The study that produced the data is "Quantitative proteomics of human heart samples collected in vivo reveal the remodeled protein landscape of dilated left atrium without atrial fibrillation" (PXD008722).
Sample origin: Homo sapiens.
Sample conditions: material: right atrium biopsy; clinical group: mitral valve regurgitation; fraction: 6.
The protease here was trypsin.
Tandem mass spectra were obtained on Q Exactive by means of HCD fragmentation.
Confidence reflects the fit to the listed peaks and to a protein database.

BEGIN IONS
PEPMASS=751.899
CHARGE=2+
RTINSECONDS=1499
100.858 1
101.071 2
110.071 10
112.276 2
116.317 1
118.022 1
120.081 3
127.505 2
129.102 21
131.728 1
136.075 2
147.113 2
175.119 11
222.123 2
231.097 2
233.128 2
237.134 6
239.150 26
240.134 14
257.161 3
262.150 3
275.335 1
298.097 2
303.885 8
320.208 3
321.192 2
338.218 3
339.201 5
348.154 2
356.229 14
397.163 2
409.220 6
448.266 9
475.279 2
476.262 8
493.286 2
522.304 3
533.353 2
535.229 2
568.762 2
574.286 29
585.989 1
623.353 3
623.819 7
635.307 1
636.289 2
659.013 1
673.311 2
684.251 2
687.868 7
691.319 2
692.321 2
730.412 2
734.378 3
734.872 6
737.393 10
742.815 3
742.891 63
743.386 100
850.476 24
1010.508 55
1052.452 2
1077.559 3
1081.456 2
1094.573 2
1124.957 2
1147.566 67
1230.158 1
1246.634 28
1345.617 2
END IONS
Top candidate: QKVHC[Carbamidomethyl]LNTLFSR (prob. 99%)
Molecular formula: C65H107N21O18S; Calculated monoisotopic mass: 1501.7824 Da; Intensity explained: 84%; Neutral mass: 1501.783 Da; Stretches of unproven order: none
Peak labels: 175.12 = y1 | 262.15 = y2 | 409.22 = y3 | 522.30 = y4 | 623.35 = y5 | 737.39 = y6 | 850.48 = y7 | 1010.51 = y8 | 1147.57 = y9 | 574.29 = y9++ | 1246.63 = y10 | 623.82 = y10++ | 687.87 = y11++ | 257.16 = b2 | 356.23 = b3 | 493.29 = b4 | 1094.57 = b9 | 239.15 = b2-H2O | 240.13 = b2-NH3 | 338.22 = b3-H2O | 339.20 = b3-NH3 | 475.28 = b4-H2O | 476.26 = b4-NH3 | 635.31 = b5-H2O | 636.29 = b5-NH3 | 1077.56 = b9-NH3 | 101.07 = a1 | 742.89 = p-H2O++ | 743.39 = p-NH3++ | 237.13 = internal VH | 298.10 = internal HC[Carbamidomethyl] | 397.16 = internal VHC[Carbamidomethyl] | 110.07 = H immonium | 120.08 = F immonium